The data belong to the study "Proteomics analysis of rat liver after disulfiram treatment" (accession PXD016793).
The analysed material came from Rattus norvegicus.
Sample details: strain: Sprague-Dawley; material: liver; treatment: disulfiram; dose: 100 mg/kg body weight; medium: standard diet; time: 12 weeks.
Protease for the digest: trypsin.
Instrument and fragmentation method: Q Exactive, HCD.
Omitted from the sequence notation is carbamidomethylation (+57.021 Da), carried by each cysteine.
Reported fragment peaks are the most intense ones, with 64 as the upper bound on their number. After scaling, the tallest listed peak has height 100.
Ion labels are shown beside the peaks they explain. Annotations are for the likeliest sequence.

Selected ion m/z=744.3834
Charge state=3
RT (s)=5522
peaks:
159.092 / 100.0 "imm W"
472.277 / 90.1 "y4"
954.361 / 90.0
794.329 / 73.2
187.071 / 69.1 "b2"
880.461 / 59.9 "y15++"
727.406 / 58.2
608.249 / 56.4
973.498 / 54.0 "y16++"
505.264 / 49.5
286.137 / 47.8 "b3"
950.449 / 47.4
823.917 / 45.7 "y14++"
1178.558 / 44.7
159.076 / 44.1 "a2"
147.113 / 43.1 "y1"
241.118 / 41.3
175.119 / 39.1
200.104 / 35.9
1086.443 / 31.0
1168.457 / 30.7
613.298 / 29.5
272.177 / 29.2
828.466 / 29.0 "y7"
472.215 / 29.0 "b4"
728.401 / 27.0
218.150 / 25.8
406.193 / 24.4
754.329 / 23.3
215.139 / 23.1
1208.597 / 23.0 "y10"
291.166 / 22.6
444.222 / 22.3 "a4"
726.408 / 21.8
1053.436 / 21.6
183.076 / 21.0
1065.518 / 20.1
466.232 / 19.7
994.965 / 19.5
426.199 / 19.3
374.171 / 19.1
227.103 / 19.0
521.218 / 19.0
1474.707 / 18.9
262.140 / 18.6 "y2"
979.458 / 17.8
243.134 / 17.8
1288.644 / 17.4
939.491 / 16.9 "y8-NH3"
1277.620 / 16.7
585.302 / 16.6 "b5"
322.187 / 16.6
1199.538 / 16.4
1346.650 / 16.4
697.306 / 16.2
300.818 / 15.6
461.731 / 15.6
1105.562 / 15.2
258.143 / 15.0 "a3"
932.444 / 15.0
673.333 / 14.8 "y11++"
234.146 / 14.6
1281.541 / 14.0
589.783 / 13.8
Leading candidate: N(+0.98)AVWLSTIHHDQPMKPLDK (98%)
PTMs: deamidation on N1
Error: +3.5 ppm
Intensity explained: 37%
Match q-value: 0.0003
Neutral mass: 2230.128 Da
Order not shown by the fragments: N1-A2, S6-I8, H10-Q12, P13-K15, P16-L17